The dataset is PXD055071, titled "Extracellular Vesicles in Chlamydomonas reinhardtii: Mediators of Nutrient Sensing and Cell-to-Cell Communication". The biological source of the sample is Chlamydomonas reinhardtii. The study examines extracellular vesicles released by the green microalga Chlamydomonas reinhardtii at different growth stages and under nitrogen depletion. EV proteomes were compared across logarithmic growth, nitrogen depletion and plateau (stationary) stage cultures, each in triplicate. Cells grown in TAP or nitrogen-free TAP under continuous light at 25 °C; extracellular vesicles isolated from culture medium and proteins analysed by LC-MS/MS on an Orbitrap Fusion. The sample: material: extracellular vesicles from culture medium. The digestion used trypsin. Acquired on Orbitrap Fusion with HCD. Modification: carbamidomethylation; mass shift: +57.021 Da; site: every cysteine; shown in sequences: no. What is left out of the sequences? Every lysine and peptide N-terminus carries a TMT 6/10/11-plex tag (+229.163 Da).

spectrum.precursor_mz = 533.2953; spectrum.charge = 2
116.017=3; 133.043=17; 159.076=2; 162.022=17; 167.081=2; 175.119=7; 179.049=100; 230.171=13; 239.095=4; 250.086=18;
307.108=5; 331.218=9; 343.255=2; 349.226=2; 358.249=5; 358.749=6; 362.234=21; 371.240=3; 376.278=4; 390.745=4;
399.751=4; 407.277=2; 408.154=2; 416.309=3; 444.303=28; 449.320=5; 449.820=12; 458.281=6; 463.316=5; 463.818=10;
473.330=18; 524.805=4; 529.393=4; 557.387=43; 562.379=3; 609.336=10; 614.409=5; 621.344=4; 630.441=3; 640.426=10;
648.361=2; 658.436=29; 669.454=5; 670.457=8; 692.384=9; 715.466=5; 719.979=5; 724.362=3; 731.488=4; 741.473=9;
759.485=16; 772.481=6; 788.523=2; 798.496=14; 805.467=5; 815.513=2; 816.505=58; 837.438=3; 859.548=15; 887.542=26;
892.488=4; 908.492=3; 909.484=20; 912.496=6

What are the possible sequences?
TLLTTGAC (0.99)

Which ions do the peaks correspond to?
179.049 [y1], 250.086 [y2], 307.108 [y3], 408.154 [y4], 331.218 [b1], 444.303 [b2], 557.387 [b3], 658.436 [b4], 759.485 [b5], 816.505 [b6], 887.542 [b7], 640.426 [b4-H2O], 741.473 [b5-H2O], 798.496 [b6-H2O], 416.309 [a2], 529.393 [a3], 630.441 [a4], 731.488 [a5], 859.548 [a7], 159.076 [int TG], 133.043 [imm. C(cam)], 230.171 [intact tag]

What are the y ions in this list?
y1, y2, y3 and y4.

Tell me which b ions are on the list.
b1, b2, b3, b4, b5, b6 and b7.

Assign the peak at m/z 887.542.
The ion b7 accounts for m/z 887.542: the first 7 residues (TLLTTGA), charge 1+.